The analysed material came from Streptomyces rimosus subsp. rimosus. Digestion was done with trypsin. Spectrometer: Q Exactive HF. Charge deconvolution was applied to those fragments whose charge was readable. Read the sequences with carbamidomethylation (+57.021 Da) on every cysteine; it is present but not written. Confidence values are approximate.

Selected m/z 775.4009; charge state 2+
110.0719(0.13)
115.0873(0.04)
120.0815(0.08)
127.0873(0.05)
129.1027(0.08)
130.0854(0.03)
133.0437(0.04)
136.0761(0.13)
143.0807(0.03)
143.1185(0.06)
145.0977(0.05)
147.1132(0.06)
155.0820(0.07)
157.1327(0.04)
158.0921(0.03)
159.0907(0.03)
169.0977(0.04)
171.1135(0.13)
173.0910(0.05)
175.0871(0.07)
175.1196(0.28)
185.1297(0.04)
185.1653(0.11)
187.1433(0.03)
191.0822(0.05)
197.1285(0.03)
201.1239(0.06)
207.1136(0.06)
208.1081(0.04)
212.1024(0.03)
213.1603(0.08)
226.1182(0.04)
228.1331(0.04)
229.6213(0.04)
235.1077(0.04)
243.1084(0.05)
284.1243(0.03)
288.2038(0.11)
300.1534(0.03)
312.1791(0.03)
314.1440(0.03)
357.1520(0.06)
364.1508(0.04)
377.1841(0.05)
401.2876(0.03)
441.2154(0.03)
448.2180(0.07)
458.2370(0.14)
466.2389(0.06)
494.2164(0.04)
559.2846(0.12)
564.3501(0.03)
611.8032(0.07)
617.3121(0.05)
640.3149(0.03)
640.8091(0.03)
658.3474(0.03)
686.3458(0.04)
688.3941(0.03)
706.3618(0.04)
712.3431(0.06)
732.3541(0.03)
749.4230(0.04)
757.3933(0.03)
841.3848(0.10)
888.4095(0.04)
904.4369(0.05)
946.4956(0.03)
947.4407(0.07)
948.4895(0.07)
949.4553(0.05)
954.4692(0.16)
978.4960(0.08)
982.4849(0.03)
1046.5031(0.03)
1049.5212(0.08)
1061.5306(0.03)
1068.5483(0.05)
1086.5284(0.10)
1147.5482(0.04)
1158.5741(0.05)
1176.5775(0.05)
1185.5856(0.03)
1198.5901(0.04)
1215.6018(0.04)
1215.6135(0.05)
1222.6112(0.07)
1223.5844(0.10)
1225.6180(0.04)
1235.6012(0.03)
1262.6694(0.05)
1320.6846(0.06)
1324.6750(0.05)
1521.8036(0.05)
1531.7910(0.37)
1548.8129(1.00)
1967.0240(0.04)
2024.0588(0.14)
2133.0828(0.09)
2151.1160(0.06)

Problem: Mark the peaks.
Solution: 175.1196 -> y1 +R; 312.1791 -> y2 +H; 441.2154 -> y3 +E; 712.3431 -> y6 +AAE; 841.3848 -> y7 +E; 954.4692 -> y8 +L; 1225.6180 -> y11 +SAI; 1324.6750 -> y12 +V; 226.1182 -> b2 +QP; 158.0921 -> y1-NH3; 208.1081 -> b2-H2O; 466.2389 -> b5-NH3; 110.0719 -> imm(H)

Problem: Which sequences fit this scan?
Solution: QPVSAILEAAEEHR
Estimated confidence: high

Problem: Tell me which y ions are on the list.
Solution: y1, y2, y3, y6, y7, y8, y11 and y12.